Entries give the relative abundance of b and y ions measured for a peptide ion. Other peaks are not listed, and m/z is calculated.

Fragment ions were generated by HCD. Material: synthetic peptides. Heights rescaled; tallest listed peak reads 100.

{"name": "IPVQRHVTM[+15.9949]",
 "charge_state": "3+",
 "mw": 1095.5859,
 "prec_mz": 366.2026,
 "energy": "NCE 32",
 "x": [166.053, 211.144, 267.101, 438.271, 443.732, 492.258, 659.329, 787.388, 886.456],
 "I": [100, 4, 47, 5, 10, 12, 9, 34, 21],
 "label": ["y1", "b2", "y2", "b4", "y7++", "y8++", "y5", "y6", "y7"]}

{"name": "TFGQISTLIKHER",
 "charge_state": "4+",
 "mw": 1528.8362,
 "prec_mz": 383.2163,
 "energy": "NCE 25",
 "x": [175.119, 249.123, 285.161, 304.162, 341.703, 398.245, 434.203, 441.220, 448.769, 492.285, 545.319, 547.287, 548.827, 569.315, 682.399, 795.484],
 "I": [47, 44, 6, 11, 27, 34, 40, 43, 84, 100, 20, 11, 31, 44, 34, 6],
 "label": ["y1", "b2", "y4++", "y2", "y5++", "y6++", "b4", "y3", "y7++", "y8++", "b10++", "b5", "y9++", "y4", "y5", "y6"]}

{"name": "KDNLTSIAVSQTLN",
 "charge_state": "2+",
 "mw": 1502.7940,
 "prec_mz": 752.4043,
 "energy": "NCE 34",
 "x": [133.061, 244.129, 246.145, 347.193, 358.172, 386.714, 422.232, 471.256, 471.766, 475.251, 515.282, 562.283, 572.304, 579.312, 629.836, 659.336, 732.389, 772.420, 843.457, 942.525, 1029.557, 1157.616, 1258.664],
 "I": [93, 14, 61, 19, 10, 7, 35, 25, 13, 5, 13, 11, 22, 3, 23, 25, 3, 62, 100, 99, 25, 14, 9],
 "label": ["y1", "b2", "y2", "y3", "b3", "b7++", "b8++", "b4", "b9++", "y4", "b10++", "y5", "b5", "b11++", "b12++", "b6", "y7", "b7", "b8", "b9", "b10", "b11", "b12"]}